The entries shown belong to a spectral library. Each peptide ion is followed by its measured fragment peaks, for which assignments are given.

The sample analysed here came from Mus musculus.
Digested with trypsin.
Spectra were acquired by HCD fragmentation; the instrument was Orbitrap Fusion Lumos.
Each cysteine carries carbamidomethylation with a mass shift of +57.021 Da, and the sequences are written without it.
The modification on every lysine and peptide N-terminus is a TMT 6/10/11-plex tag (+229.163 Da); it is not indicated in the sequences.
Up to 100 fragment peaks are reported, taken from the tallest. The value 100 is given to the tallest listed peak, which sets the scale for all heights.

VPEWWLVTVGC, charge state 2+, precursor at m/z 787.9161
741.413	100.00 (b4)
927.492	88.48 (b5)
159.092	43.68 (W immonium)
329.239	35.01 (b1)
555.334	34.77 (b3)
1040.576	34.59 (b6)
236.070	31.79 (y2)
179.048	22.80 (y1)
899.497	19.82 (a5)
230.170	17.69 (whole tag)
713.418	14.73 (a4)
911.518	14.11
815.461	12.43
1222.682	10.91 (b8-H2O)
798.435	10.15
301.244	10.13 (a1)
120.081	9.82
296.197	8.93 (internal LVT-H2O)
413.182	8.45 (internal PEW)
450.253	8.39
187.087	8.32
457.297	8.07
183.113	7.92 (internal VT-H2O)
376.276	7.83
668.393	7.37
173.128	7.28 (internal VT-CO)
178.205	7.08
1139.644	6.65 (b7)
599.262	6.12 (internal PEWW)
201.123	5.75 (internal VT)
464.250	5.66
178.199	5.64
1012.581	5.49 (a6)
286.140	5.48
810.434	4.95
229.118	4.67
227.103	4.28 (internal PE)
928.545	4.23
1142.640	4.02
240.134	3.74
162.022	3.57
373.166	3.56 (internal WW)
754.445	3.56
185.165	3.54 (internal LV-CO)
712.345	3.32 (internal PEWWL)
133.043	3.04 (C(cam) immonium)
136.076	2.97
527.339	2.93 (a3)
272.176	2.88 (internal WL-CO)
883.516	2.82
343.254	2.78
571.266	2.78
335.138	2.46 (y3)
300.171	2.46 (internal WL)
400.277	2.44
684.351	2.39
681.377	2.36
184.133	2.35
740.414	2.34
371.211	2.29
586.355	2.28
572.361	2.16
345.171	2.10 (internal WW-CO)
408.235	2.09
314.207	2.06 (internal LVT)
271.123	2.02
539.339	1.99
612.356	1.94
1111.646	1.90 (a7)
283.123	1.89
201.033	1.88
723.404	1.85 (b4-H2O)
1240.694	1.73 (b8)
583.287	1.72
473.328	1.66
215.139	1.65
235.108	1.61
212.103	1.55
218.059	1.54 (y2-H2O)
926.489	1.52
624.355	1.50
475.345	1.47
301.208	1.46
202.017	1.45
697.424	1.44
334.700	1.44
441.740	1.42
940.603	1.38
657.413	1.34
433.298	1.31
433.209	1.31
629.380	1.29
1027.616	1.28
530.350	1.28
213.160	1.23 (internal LV)
219.113	1.22
770.499	1.21
312.190	1.20
236.079	1.19
610.377	1.18
Match confidence: 0.99

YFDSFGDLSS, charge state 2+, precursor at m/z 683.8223
1061.477	100.00 (b7)
655.329	55.08 (b3)
742.361	52.54 (b4)
120.081	30.74 (F immonium)
724.351	16.70 (b4-H2O)
393.234	14.39 (b1)
230.170	12.73 (whole tag)
540.302	10.94 (b2)
946.450	10.74 (b6)
861.434	9.79 (a5)
193.082	8.72 (y2)
889.429	8.42 (b5)
555.275	8.17
201.123	7.01 (internal LS)
178.201	6.92
175.071	6.02 (y2-H2O)
989.492	5.97
422.216	5.74
365.239	5.50 (a1)
714.366	5.24 (a4)
157.061	4.41
376.276	4.36
342.661	4.29
320.124	3.98 (internal FGD)
392.196	3.93
1043.467	3.86 (b7-H2O)
169.097	3.61
512.307	3.26 (a2)
564.280	2.88
557.329	2.83
441.730	2.63
489.360	2.47
871.418	2.45 (b5-H2O)
963.477	2.39
207.113	2.38 (internal SF-CO)
843.424	2.29
783.383	2.20
141.102	2.16
547.257	2.15
159.092	1.93
611.817	1.80
173.128	1.70 (internal LS-CO)
882.453	1.63
240.134	1.49
1146.567	1.49
328.664	1.46
183.113	1.45 (internal LS-H2O)
171.076	1.44
504.751	1.32
136.076	1.30 (Y immonium)
583.344	1.27
298.140	1.26 (internal DLS-H2O)
268.166	1.24
270.145	1.23
362.187	1.22
183.149	1.21
659.466	1.18
371.192	1.18
235.108	1.17 (internal SF)
229.118	1.13 (internal DL)
355.162	1.10
928.444	1.07 (b6-H2O)
211.144	1.02
316.151	1.02 (internal DLS)
513.758	1.01
Match confidence: 0.99